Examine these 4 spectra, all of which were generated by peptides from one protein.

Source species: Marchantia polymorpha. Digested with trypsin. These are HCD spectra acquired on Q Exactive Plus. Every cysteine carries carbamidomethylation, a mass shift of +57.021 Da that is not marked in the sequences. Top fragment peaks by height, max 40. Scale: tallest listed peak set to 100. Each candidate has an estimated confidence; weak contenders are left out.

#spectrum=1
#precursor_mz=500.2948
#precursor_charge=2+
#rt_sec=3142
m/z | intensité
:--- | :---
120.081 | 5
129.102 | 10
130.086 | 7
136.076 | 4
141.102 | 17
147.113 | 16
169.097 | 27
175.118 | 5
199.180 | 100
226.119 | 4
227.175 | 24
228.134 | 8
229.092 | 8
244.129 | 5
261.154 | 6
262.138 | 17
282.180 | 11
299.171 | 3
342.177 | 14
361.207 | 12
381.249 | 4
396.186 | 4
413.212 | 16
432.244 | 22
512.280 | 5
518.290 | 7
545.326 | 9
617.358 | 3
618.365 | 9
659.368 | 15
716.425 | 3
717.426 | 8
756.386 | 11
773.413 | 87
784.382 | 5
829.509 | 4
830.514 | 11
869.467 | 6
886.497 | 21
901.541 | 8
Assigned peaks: 129.102 y(1)-H2O, 130.086 y(1)-NH3, 147.113 y(1), 199.180 a(2), 227.175 b(2), 228.134 int. LN, 229.092 int. NN, 244.129 y(2)-H2O, 262.138 y(2), 299.171 int. NLA, 342.177 int. LNN, 361.207 y(3), 413.212 int. NNLA, 432.244 y(4), 545.326 y(5), 659.368 y(6), 756.386 y(7)-NH3, 773.413 y(7), 869.467 y(8)-NH3, 886.497 y(8)
Top hit: LLNNLAVDK
Chance of being right: 0.99
Other contenders: none close

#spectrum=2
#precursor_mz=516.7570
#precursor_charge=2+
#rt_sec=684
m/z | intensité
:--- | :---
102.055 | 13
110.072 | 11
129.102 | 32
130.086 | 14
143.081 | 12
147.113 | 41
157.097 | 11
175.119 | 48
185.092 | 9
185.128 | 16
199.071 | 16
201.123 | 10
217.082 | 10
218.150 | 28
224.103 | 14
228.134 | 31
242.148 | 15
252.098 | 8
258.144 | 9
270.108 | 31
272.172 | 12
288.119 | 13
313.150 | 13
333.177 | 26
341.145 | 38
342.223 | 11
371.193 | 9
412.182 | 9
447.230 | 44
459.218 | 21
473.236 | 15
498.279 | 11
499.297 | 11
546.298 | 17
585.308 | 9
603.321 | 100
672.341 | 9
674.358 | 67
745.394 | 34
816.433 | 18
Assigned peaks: 102.055 a(1), 129.102 int. GV-CO, 143.081 int. AA, 157.097 int. GV, 175.119 y(1), 199.071 b(2)-H2O, 217.082 b(2), 228.134 int. AGV, 270.108 b(3)-H2O, 288.119 b(3), 341.145 b(4)-H2O, 412.182 b(5)-H2O, 447.230 y(4), 546.298 y(5), 585.308 y(6)-H2O, 603.321 y(6), 674.358 y(7), 745.394 y(8), 816.433 y(9)
Top hit: ESAAAGVGQSR
Chance of being right: 0.99
Other contenders: none close

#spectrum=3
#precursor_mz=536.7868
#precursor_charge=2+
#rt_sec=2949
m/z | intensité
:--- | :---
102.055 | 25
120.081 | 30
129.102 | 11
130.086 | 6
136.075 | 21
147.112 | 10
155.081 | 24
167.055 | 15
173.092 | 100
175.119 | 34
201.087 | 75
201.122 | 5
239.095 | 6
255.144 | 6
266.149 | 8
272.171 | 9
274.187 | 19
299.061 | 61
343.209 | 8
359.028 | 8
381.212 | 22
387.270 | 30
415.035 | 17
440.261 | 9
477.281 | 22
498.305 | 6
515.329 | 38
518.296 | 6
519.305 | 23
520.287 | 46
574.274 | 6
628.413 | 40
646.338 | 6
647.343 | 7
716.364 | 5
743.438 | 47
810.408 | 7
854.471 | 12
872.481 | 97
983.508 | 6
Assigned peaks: 102.055 immonium E, 173.092 a(2), 175.119 y(1), 201.087 b(2), 274.187 y(2), 387.270 y(3), 498.305 y(4)-NH3, 515.329 y(4), 628.413 y(5), 743.438 y(6), 854.471 y(7)-H2O, 872.481 y(7), 983.508 y(8)-H2O
Top hit: AEEDLQIVR
Chance of being right: 0.99
Other contenders: none close

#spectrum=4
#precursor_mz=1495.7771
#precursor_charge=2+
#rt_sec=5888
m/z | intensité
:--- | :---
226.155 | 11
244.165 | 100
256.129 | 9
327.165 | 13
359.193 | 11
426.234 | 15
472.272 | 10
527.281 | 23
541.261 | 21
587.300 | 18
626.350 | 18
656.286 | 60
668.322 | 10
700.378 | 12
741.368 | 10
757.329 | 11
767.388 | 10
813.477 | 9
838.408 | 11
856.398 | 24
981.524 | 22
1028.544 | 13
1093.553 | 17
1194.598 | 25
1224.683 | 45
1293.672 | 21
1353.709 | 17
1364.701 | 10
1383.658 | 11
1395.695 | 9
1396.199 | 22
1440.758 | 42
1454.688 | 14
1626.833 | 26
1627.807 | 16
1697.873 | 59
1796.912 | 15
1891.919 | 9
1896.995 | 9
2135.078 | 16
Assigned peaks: 226.155 y(2)-H2O, 244.165 y(2), 256.129 int. PSA, 327.165 int. PSAA, 359.193 y(3), 426.234 int. PSAAV, 472.272 y(4), 527.281 b(6), 541.261 int. PSAAVD, 587.300 y(5), 626.350 b(7), 700.378 y(6), 741.368 b(8), 813.477 y(7), 838.408 b(9)-H2O, 856.398 b(9), 1028.544 y(9), 1194.598 b(12), 1224.683 y(11), 1293.672 b(13), 1353.709 y(12), 1364.701 b(14), 1395.695 y(26)^2+, 1396.199 y(26)^2+ isotope, 1440.758 y(13), 1626.833 y(14), 1697.873 y(15), 1796.912 y(16)
Top hit: VTPSAAVDDPQLVAWSEPVSQILDLDPK
Chance of being right: 0.99
Other contenders: none close

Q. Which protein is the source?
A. Selenoprotein O (AXG93_4776s1120, A0A176VSA8).

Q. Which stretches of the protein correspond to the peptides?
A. ESAAAGVGQSR (98-108), VTPSAAVDDPQLVAWSEPVSQILDLDPK (165-192), AEEDLQIVR (343-351), LLNNLAVDK (531-539).

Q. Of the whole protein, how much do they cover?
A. Coverage 8% (57/676 residues).